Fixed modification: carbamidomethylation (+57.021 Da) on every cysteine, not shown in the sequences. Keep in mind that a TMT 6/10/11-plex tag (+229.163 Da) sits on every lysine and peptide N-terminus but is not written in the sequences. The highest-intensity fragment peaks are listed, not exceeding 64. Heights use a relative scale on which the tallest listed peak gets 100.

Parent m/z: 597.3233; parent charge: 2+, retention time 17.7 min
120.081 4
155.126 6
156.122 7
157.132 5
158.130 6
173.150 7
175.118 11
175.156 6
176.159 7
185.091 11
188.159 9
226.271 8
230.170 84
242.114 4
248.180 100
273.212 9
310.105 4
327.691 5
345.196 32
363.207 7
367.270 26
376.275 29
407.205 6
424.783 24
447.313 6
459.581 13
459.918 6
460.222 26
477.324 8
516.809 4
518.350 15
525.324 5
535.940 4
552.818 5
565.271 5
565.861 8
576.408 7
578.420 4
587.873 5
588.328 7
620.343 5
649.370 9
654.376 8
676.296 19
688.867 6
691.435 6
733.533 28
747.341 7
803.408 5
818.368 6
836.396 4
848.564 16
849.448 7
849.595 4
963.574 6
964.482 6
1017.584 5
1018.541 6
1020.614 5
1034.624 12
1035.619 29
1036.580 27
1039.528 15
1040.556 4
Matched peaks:
376.275	y1 +K
447.313	y2 +A
518.350	y3 +A
849.448	y6 +SED
345.196	b1 +D
676.296	b4 +SED
747.341	b5 +A
818.368	b6 +A
230.170	cleaved tag
Putative peptide: DSEDAAK
Certainty: 0.98
Modifications: only the fixed ones; Chemical formula: C44[13C]8H86N10[15N]2O19; Monoisotopic mass: 1192.6341 Da; Mass error: -1.7 ppm; Bonds covered: 4 of 6; Protein match: Cullin-7 (CUL7, Q14999); Protein positions: 600-606; Organism: Homo sapiens

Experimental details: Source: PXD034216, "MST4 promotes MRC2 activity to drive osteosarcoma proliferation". Sampled organism(s): Homo sapiens. Recorded for this sample: strain: SaOS-2; material: osteosarcoma cells; tmt mix: MST4 overexpression and empty vector control, three replicates each. The sample was digested using trypsin. Fragmentation was carried out by HCD, with Orbitrap Fusion as the instrument.